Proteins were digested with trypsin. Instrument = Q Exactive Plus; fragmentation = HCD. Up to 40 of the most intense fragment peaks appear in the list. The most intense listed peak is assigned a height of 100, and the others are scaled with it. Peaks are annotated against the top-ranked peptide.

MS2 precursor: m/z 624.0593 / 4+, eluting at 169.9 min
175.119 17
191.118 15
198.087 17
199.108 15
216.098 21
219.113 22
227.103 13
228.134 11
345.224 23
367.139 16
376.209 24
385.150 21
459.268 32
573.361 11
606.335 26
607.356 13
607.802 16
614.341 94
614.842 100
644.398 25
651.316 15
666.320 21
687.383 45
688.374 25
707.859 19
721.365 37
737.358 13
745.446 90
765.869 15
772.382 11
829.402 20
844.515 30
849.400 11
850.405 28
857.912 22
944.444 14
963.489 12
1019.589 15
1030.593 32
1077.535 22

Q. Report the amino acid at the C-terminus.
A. Arginine, R.

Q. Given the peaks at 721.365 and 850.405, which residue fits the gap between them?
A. The two peaks differ by 129.040; this matches glutamate (E), residue mass 129.043.

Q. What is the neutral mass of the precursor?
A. Taking the proton mass 1.00728 off the m/z and then multiplying by 4 gives 2492.208 Da.

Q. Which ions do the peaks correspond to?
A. 175.119 -> y1 +R | 345.224 -> y3 +GL | 459.268 -> y4 +N | 606.335 -> y5 +F | 721.365 -> y6 +D | 850.405 -> y7 +E | 963.489 -> y8 +I | 1077.535 -> y9 +N | 607.802 -> y10++ +H | 651.316 -> y11++ +S | 707.859 -> y12++ +L | 772.382 -> y13++ +E | 829.402 -> y14++ +N | 857.912 -> y15++ +G | 666.320 -> b6 | 765.869 -> b14++ | 944.444 -> b17++ +IED | 849.400 -> y15-NH3++ | 367.139 -> int(HDN)

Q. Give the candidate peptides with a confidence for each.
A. VSLHDNLGNELSHNIEDFNGLR
Assignment confidence: 0.99
Competing matches: none in contention

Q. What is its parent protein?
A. Nuclear pore membrane glycoprotein 210 (Gp210, A1Z6H7), residues 1375 to 1396.

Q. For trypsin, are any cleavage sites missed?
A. Count: 0.

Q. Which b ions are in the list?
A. b6, b14 and b17.

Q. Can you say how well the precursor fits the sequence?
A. Expected m/z 624.0584; deviation +1.5 ppm.